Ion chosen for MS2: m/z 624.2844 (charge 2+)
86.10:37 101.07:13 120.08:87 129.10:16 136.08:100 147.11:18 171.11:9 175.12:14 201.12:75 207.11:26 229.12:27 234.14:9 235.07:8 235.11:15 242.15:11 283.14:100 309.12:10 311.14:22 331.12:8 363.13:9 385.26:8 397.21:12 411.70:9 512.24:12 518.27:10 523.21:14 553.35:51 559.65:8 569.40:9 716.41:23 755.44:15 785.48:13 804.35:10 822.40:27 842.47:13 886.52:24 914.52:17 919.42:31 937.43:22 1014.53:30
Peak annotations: {"147.11": "y1", "234.14": "y2", "397.21": "y3", "512.24": "y4", "822.40": "y7", "411.70": "y7^2", "937.43": "y8", "311.14": "b2", "523.21": "b4", "129.10": "y1-H2O", "919.42": "y8-H2O", "283.14": "a2", "120.08": "imm. F", "136.08": "imm. Y"}
Proposed sequence: FYS(fo)PNVDYSK [good, 90%]
Elemental formula: C58H78N12O19
Calculated mass: 1246.5506 Da
Intensity explained: 49%
Backbone bonds with an ion: 7 of 9
From protein: Cytochrome c oxidase subunit NDUFA4 (PSYICH_LOCUS13313, A0A9P0GJA9)
Residues: 63-72
Organism: Psylliodes chrysocephalus
Order not fixed by the main ion series: F1-Y2, N5-V6

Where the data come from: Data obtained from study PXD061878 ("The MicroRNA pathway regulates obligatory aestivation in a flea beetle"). organism=Psylliodes chrysocephalus. Experimental condition: material: whole body, adult females (pool of 4). Enzymatic digestion was performed using trypsin. Acquired on Q Exactive with HCD.